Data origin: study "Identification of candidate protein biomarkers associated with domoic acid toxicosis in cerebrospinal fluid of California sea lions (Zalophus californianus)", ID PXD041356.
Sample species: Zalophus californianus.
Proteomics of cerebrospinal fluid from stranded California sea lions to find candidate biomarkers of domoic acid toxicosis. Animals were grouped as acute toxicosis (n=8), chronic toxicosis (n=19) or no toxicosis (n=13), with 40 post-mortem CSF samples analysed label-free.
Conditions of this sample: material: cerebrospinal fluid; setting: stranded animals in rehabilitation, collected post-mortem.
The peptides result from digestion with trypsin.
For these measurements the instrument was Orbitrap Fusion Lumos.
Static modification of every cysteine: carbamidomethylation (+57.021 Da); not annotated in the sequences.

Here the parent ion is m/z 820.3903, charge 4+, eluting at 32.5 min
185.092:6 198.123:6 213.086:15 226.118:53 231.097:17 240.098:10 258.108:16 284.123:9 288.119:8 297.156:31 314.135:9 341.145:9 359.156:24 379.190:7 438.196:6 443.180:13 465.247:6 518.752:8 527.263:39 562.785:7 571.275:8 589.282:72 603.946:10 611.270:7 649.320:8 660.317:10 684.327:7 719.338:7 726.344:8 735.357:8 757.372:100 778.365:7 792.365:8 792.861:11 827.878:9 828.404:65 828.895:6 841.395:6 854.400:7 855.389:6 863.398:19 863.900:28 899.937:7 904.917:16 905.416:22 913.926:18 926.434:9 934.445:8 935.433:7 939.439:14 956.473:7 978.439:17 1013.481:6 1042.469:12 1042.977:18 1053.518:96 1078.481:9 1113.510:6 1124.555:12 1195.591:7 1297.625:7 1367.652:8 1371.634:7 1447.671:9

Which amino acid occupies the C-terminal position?
Lysine, K.

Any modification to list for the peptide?
No, none.

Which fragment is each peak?
y5 589.282, y6 +A 660.317, y7 +P 757.372, y7^2 379.190, y8 +A 828.404, y9 +Q 956.473, y10 +P 1053.518, y10^2 527.263, y11 +A 1124.555, y11^2 562.785, y12 +A 1195.591, b3 +AGE 258.108, b4 +T 359.156, b14 1371.634, b16^2 +PD 792.365, b17^2 +A 827.878, b18^2 +A 863.398, b19^2 +T 913.926, b20^2 +E 978.439, b21^2 +Q 1042.469, b23^2 +AA 1113.510, b26^3 +PQA 841.395, y5-H2O 571.275, y9-NH3 939.439, y10-NH3^2 518.752, b3-H2O 240.098, b4-H2O 341.145, b5-H2O 438.196, b15-NH3^2 726.344, b18-H2O^2 854.400, b19-H2O^2 904.917, b19-NH3^2 905.416, internal PS 185.092, internal PQ-CO 198.123, internal PD 213.086, internal PQ 226.118, internal ET 231.097, internal APD 284.123, internal GET 288.119, internal APQ 297.156, internal PSE 314.135, internal PSEE 443.180, internal PQAPA 465.247, internal PAPSEE 611.270, b16^2 iso1 792.861, b18^2 iso1 863.900, b21^2 iso1 1042.977

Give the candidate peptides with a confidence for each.
1. AGETPSEEKKGEGAPDAATEQAAPQAPAPSEEK, probability 0.99

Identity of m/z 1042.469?
m/z 1042.469, ion b21^2, the first 21 residues (AGETPSEEKKGEGAPDAATEQ), charge 2+.

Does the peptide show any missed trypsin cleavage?
2, on the C-terminal side of K9 and K10.

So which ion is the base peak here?
m/z 757.372 is labelled y7, which refers to the last 7 residues (PAPSEEK), charge 1+.